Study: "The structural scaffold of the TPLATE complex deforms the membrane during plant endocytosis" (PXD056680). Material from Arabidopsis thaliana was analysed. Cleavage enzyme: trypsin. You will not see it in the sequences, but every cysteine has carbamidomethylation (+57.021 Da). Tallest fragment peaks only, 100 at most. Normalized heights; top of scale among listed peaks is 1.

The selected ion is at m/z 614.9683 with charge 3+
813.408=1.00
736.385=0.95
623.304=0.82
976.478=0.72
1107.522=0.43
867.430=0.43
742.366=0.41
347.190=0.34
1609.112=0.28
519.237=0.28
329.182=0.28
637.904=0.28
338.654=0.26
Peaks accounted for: b7 at 813.41 | y6 at 736.39 | y5 at 623.30 | b8 at 976.48 | b9 at 1107.52 | y7 at 867.43 | b6 at 742.37 | y3 at 347.19 | y3-H2O at 329.18
Call: IDRLDEAYMLFEEAK (probable, 90%)
Mods: none
Elemental formula: C82H127N19O27S
Share of listed intensity explained: 83%
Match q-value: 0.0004
Observed mass: 1841.883 Da
Order not fixed by the main ion series: I1-E6, F11-E12, E13-K15